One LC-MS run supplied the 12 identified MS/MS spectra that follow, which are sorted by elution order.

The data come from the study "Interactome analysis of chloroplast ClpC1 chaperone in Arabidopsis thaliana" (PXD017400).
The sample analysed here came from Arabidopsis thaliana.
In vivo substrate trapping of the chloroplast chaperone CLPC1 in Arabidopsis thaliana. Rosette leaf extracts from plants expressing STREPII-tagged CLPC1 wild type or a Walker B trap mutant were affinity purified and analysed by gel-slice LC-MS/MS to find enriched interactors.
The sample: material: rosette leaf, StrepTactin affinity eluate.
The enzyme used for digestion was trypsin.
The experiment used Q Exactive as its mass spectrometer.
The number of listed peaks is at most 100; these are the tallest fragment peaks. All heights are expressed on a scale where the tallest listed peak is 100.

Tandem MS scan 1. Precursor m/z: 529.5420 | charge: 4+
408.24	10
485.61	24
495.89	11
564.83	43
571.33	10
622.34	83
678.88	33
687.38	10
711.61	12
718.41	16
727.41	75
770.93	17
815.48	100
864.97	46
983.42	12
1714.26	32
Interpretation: VSTVSTSPIDGQKPGTSGLRK 90%
Chemical formula: C89H155N27O32; Mass error: +2.7 ppm; Intensity explained: 79%; Order taken from the database: V1-V4, S5-T6, G11-K13, G15-K21
Peak annotations: y8²⁺ = 408.24 | y11²⁺ = 564.83 | y12²⁺ = 622.34 | y13²⁺ = 678.88 | y7 = 718.41 | y14²⁺ = 727.41 | y15²⁺ = 770.93 | y8 = 815.48 | y17²⁺ = 864.97

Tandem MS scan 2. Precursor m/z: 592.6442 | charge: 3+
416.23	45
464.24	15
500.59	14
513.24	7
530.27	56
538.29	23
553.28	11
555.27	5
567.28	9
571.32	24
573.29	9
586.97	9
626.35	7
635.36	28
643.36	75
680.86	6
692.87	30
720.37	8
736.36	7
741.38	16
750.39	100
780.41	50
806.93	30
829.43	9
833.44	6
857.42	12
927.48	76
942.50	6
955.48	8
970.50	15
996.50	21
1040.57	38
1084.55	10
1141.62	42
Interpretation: YLDDKTIFHLNPSGR 99%
Chemical formula: C80H122N22O24; Mass error: +5.9 ppm; Intensity explained: 87%; Order taken from the database: P12-R15
Peak annotations: y4 = 416.23 | y8²⁺ = 464.24 | y13³⁺ = 500.59 | y5-NH3 = 513.24 | y5 = 530.27 | y14³⁺ = 538.29 | b9²⁺ = 567.28 | y10²⁺ = 571.32 | p-NH3³⁺ = 586.97 | y11²⁺ = 635.36 | y6 = 643.36 | y12²⁺ = 692.87 | b12-H2O²⁺ = 720.37 | b6 = 736.36 | y13-H2O²⁺ = 741.38 | y13²⁺ = 750.39 | y7 = 780.41 | y14²⁺ = 806.93 | y8 = 927.48 | b8 = 996.50 | y9 = 1040.57 | y10 = 1141.62

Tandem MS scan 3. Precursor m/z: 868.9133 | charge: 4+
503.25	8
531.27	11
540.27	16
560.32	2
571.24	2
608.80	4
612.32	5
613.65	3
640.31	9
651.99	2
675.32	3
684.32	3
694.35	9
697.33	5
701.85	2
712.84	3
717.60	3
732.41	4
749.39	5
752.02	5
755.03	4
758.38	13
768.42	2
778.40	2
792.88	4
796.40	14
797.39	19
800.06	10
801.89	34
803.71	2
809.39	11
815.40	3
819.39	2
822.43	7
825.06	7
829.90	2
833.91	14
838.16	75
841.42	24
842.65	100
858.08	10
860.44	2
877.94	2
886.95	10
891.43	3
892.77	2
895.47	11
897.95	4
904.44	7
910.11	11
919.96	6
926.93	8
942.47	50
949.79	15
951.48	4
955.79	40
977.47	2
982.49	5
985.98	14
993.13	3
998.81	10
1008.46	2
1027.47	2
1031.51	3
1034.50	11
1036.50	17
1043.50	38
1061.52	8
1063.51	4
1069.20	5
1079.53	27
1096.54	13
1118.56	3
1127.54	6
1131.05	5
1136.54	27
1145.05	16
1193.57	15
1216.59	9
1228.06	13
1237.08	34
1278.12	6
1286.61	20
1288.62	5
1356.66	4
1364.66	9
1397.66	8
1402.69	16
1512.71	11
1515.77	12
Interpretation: YPIEHGIVNNWDDM(+15.99)EKIWHHTFYNELR 85% or anything else 15%
Chemical formula: C159H222N42O45S; Mass error: +4.2 ppm; Intensity explained: 25%; Order taken from the database: Y1-E4, I7-M14, Y23-R27
Peak annotations: b4 = 503.25 | y8-H2O²⁺ = 531.27 | y8²⁺ = 540.27 | y9²⁺ = 608.80 | a5 = 612.32 | b5 = 640.31 | y5 = 694.35 | b6 = 697.33 | y10²⁺ = 701.85 | y11-H2O²⁺ = 749.39 | y11²⁺ = 758.38 | y12²⁺ = 822.43 | y6 = 841.42 | y13-H2O²⁺ = 877.94 | y13²⁺ = 886.95 | y7 = 942.47 | y14-H2O²⁺ = 951.48 | b17-NH3²⁺ = 1027.47 | y8-H2O = 1061.52 | y8 = 1079.53 | y9 = 1216.59 | y10 = 1402.69 | y11 = 1515.77

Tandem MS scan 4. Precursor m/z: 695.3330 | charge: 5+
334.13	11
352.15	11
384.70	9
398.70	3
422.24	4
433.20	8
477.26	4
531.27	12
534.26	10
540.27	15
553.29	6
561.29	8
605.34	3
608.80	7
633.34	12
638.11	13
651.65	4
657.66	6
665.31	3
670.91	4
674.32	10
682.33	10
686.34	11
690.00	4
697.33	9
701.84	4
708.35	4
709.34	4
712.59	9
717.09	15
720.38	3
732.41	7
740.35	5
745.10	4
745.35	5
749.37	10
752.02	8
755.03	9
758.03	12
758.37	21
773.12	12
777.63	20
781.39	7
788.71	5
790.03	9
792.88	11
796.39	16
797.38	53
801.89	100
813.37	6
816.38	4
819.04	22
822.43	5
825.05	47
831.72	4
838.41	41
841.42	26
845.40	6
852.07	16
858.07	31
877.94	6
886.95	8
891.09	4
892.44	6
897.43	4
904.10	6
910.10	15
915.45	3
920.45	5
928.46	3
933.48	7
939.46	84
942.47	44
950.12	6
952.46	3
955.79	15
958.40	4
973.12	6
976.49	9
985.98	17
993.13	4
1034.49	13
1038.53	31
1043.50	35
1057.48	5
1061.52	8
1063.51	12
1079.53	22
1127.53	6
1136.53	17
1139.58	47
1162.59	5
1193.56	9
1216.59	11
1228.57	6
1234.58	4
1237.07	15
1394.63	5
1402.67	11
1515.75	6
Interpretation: YPIEHGIVNNWDDM(+15.99)EKIWHHTFYNELR 90%
Chemical formula: C159H222N42O45S; Mass error: +5.5 ppm; Intensity explained: 16%; Order taken from the database: Y1-G6, I7-M14, F22-R27
Peak annotations: y8-H2O²⁺ = 531.27 | y8²⁺ = 540.27 | y9²⁺ = 608.80 | b6 = 697.33 | y10²⁺ = 701.84 | y11-H2O²⁺ = 749.37 | y12²⁺ = 822.43 | y6 = 841.42 | y13-H2O²⁺ = 877.94 | y13²⁺ = 886.95 | y7 = 942.47 | y8-H2O = 1061.52 | y8 = 1079.53 | y9 = 1216.59 | y10 = 1402.67 | y11 = 1515.75
Another precursor seems to contribute: SYTVTGVEMFQK, 2+, precursor 695.34. Ions: y3 = 422.24 | y4 = 553.29 | y5 = 682.33 | y6 = 781.39 | y7 = 838.41 | y8 = 939.46 | y9 = 1038.53 | y10 = 1139.58

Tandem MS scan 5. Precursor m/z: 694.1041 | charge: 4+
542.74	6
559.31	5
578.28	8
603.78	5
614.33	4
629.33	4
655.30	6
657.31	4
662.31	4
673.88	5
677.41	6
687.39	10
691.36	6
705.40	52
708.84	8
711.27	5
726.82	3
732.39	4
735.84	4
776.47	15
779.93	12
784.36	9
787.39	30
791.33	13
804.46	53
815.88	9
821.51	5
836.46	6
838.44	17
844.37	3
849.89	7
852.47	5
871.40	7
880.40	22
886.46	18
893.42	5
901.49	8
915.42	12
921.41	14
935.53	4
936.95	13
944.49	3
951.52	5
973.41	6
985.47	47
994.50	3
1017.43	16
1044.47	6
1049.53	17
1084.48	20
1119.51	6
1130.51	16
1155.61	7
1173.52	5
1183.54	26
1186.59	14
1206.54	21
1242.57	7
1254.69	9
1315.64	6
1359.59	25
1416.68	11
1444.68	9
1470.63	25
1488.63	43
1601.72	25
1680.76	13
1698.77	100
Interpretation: KVFTTAGVPIEWEEHYVGTEIDPR 98%
Chemical formula: C127H189N31O39; Mass error: +4.1 ppm; Intensity explained: 36%; Order taken from the database: K1-G7, G18-T19, E20-R24
Peak annotations: y5 = 629.33 | y16³⁺ = 657.31 | b7-H2O = 687.39 | b7 = 705.40 | a8 = 776.47 | int(PIEWEE) = 784.36 | y7 = 787.39 | b8 = 804.46 | y13²⁺ = 815.88 | y14-H2O²⁺ = 871.40 | y14²⁺ = 880.40 | y8 = 886.46 | y15²⁺ = 936.95 | y16²⁺ = 985.47 | y9 = 1049.53 | y10 = 1186.59 | y11 = 1315.64 | y12 = 1444.68

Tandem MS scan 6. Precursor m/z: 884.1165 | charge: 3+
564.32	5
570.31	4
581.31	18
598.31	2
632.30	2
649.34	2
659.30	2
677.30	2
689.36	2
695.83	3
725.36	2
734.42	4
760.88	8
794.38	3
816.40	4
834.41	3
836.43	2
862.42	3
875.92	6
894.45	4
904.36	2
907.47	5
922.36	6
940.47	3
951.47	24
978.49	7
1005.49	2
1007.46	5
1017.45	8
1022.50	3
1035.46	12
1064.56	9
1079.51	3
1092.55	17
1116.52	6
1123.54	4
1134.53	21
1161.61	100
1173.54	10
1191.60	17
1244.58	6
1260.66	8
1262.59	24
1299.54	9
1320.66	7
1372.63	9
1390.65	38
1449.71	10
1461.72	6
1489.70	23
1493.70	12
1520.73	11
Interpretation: ESSFYGGHGIVGAQVPLGC(+57.02)GIAFAQK 90%
Chemical formula: C119H180N32O35S; Mass error: +10.1 ppm; Intensity explained: 68%; Order taken from the database: E1-G9, G12-A13, G20-I21, A22-K26
Peak annotations: y5 = 564.32 | y11²⁺ = 581.31 | int(PLGC(+57.02)GI) = 598.31 | b14²⁺ = 695.83 | y7 = 734.42 | y8 = 894.45 | b9-H2O = 904.36 | b9 = 922.36 | y9 = 951.47 | a10 = 1007.46 | b10-H2O = 1017.45 | b10 = 1035.46 | y10 = 1064.56 | b11-H2O = 1116.52 | b11 = 1134.53 | y11 = 1161.61 | b12-H2O = 1173.54 | b13-H2O = 1244.58 | b13 = 1262.59 | b14-H2O = 1372.63 | b14 = 1390.65 | a15 = 1461.72 | b15 = 1489.70

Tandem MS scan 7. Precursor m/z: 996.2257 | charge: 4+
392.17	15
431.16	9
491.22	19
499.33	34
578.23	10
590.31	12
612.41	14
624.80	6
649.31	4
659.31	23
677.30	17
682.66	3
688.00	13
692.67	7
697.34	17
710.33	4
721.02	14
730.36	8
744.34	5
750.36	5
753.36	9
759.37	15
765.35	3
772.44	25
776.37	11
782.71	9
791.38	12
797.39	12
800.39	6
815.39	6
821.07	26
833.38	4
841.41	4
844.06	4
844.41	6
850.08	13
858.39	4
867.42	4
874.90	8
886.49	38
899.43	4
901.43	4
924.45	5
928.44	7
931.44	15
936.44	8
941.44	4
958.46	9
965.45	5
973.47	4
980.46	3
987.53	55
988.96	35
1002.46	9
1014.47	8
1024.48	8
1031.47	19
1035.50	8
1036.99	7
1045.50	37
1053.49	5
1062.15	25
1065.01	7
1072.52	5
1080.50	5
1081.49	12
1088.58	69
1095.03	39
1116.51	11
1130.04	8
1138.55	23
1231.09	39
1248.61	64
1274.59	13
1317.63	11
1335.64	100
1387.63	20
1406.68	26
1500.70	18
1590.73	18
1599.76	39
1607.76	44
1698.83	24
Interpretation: DAPM(+15.99)FVVGVNEHEYKSDLDIVSNASC(+57.02)TTNC(+57.02)LAPLAK 99%
Chemical formula: C170H269N45O59S3; Mass error: +3.6 ppm; Intensity explained: 50%; Order taken from the database: D1-M4, V9-E11, H12-L18, D19-I20, S22-N23, A32-K36
Peak annotations: int(PM(+15.99)F) = 392.17 | b4 = 431.16 | y5 = 499.33 | b5 = 578.23 | int(PM(+15.99)FVV) = 590.31 | y6 = 612.41 | y11²⁺ = 624.80 | y12-H2O²⁺ = 659.31 | b6 = 677.30 | y7 = 772.44 | b7 = 776.37 | b8-H2O = 815.39 | b8 = 833.38 | b15-NH3²⁺ = 858.39 | y8 = 886.49 | b16-H2O²⁺ = 901.43 | y25³⁺ = 936.44 | b26³⁺ = 965.45 | y9 = 987.53 | b18²⁺ = 1024.48 | y10 = 1088.58 | b20²⁺ = 1138.55 | y11 = 1248.61 | y12-H2O = 1317.63 | y12 = 1335.64 | y13 = 1406.68 | y15-NH3 = 1590.73 | y15 = 1607.76

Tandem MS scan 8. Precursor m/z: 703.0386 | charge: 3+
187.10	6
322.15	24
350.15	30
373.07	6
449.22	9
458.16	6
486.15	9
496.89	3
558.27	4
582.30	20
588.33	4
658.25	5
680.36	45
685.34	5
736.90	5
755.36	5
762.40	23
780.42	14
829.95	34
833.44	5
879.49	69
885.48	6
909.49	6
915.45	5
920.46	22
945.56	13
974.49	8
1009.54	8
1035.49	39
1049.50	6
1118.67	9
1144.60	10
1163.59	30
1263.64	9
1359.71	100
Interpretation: YWVVSLPVKDSASSLWNR 99%
Chemical formula: C98H147N25O27; Mass error: +2.0 ppm; Intensity explained: 78%; From protein: V-type proton ATPase subunit C (VHA-C, Q9SDS7); Taxon: Arabidopsis thaliana; Order taken from the database: Y1-W2, P7-V8, L15-R18
Peak annotations: a2 = 322.15 | b2 = 350.15 | b3 = 449.22 | y10²⁺ = 582.30 | y4 = 588.33 | y12²⁺ = 680.36 | y13²⁺ = 736.90 | y6 = 762.40 | y14²⁺ = 780.42 | y15²⁺ = 829.95 | y7 = 833.44 | y16²⁺ = 879.49 | y8 = 920.46 | y9 = 1035.49 | y10 = 1163.59 | y12 = 1359.71

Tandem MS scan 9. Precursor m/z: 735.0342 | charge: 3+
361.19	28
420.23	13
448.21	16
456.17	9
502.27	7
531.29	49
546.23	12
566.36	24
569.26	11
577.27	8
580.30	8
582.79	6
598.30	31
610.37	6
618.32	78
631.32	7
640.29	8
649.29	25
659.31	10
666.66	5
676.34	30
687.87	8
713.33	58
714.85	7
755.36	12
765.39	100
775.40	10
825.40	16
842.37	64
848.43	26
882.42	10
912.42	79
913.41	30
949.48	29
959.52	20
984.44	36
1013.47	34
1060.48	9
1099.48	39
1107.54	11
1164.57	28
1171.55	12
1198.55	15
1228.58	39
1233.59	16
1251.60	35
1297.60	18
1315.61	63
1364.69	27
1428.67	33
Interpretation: DLYGNIVLSGGTTM(+15.99)FSGIADR 99%
Chemical formula: C95H151N25O33S; Mass error: +8.2 ppm; Intensity explained: 63%; Order taken from the database: D1-I6, G11-T12, G17-I18, A19-R21
Peak annotations: y3 = 361.19 | y5 = 531.29 | b5-NH3 = 546.23 | y11-H2O²⁺ = 577.27 | y6 = 618.32 | y13-H2O²⁺ = 649.29 | b6-NH3 = 659.31 | b6 = 676.34 | y14²⁺ = 714.85 | y15-H2O²⁺ = 755.36 | y7 = 765.39 | b7 = 775.40 | y8-CH4SO = 848.43 | y8 = 912.42 | y9-CH4SO = 949.48 | y9 = 1013.47 | y11-CH4SO = 1107.54 | y12-CH4SO = 1164.57 | y11 = 1171.55 | y12 = 1228.58 | y13-CH4SO = 1251.60 | y13-H2O = 1297.60 | y13 = 1315.61 | y14-CH4SO = 1364.69 | y14 = 1428.67

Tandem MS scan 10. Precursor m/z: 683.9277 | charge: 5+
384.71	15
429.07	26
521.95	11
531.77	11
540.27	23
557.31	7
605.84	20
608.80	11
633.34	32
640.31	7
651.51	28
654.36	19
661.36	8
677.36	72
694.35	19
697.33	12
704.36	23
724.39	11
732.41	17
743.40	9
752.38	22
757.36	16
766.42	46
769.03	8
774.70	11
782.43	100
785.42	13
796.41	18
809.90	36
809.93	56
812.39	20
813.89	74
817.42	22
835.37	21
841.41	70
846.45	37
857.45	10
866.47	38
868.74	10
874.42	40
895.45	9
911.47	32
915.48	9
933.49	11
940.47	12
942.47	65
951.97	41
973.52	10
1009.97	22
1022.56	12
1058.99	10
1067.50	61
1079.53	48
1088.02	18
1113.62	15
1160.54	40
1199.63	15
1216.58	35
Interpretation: YPIEHGVVSNWDDMEKIWHHTFYNELR 90%
Chemical formula: C157H219N41O44S; Mass error: +4.1 ppm; Intensity explained: 32%; Order taken from the database: Y1-H5, S9-N10, D13-W18, Y23-R27
Peak annotations: y8²⁺ = 540.27 | int(EKIW) = 557.31 | y9²⁺ = 608.80 | int(PIEHGV) = 633.34 | b5 = 640.31 | y5 = 694.35 | b6 = 697.33 | b7 = 796.41 | y6 = 841.41 | b8 = 895.45 | y7 = 942.47 | y15²⁺ = 1009.97 | y16-NH3²⁺ = 1058.99 | y16²⁺ = 1067.50 | y8 = 1079.53 | y17²⁺ = 1160.54 | y9 = 1216.58

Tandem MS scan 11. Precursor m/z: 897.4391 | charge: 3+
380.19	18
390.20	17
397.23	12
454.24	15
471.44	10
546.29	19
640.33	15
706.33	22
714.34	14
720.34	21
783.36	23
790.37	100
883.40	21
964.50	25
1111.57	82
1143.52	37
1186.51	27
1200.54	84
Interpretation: WPLGWPLGGFPGPQGPYYC(+57.02)AVGADK 90%
Chemical formula: C129H176N30O32S; Mass error: +6.2 ppm; Intensity explained: 76%; Order taken from the database: W1-L3, P6-G9, P11-Q14, P16-Y17, C19-V21, G22-K25
Peak annotations: y4 = 390.20 | b3 = 397.23 | b4 = 454.24 | b5 = 640.33 | y7 = 720.34 | y15²⁺ = 790.37 | y8 = 883.40 | b9 = 964.50 | b10 = 1111.57 | y10 = 1143.52 | y11 = 1200.54

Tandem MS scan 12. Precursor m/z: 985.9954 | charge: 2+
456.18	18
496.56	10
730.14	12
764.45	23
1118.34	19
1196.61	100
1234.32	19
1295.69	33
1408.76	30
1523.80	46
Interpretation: EGNFDLVGNNFPVFFVR 90%
Chemical formula: C93H131N23O25; Mass error: +3.9 ppm; Intensity explained: 75%; Order taken from the database: E1-F4, G8-F11, P12-R17
Peak annotations: y6 = 764.45 | y10 = 1196.61 | y11 = 1295.69 | y12 = 1408.76 | y13 = 1523.80